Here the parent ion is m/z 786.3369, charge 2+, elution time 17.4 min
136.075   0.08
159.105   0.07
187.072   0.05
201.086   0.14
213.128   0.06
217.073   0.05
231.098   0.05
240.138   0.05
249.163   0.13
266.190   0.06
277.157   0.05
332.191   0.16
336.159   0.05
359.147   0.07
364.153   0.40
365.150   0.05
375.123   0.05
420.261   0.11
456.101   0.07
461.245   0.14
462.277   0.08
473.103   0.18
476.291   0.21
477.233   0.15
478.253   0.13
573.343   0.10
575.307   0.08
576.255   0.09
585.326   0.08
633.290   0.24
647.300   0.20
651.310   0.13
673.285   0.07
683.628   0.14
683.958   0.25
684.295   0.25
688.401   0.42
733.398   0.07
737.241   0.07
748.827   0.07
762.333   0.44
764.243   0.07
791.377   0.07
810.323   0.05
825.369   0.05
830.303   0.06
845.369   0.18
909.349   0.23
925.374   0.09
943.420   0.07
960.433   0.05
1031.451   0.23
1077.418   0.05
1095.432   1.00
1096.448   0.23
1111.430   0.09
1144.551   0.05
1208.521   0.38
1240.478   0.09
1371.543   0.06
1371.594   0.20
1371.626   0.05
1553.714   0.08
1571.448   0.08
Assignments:
y3 +GQK 332.191
y6 +GQ[Deamidated]E 647.300
y7 +D 762.333
y8 +M[Oxidation] 909.349
y9 +W 1095.432
y10 +I 1208.521
y11 +Y 1371.594
b2 +AE 201.086
b3 +Y 364.153
b4 +I 477.233
b7 +WM[Oxidation]D 925.374
b9 +GQ[Deamidated] 1111.430
b10 +E 1240.478
y9-H2O 1077.418
a3 336.159
internal-GQ[Deamidated] 187.072
Y immonium 136.075
Best candidate: AEYIWM[Oxidation]DGQ[Deamidated]EGQK - very likely
PTMs: oxidation on M6 and deamidation on Q9
Mass error: -1.1 ppm
Intensity explained: 43%
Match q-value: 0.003
Neutral mass: 1570.659 Da

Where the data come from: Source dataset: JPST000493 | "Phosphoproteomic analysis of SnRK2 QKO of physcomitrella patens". Sample conditions: organism: Physcomitrella patens. Protein digestion was performed with trypsin. MS/MS acquired on TripleTOF 5600.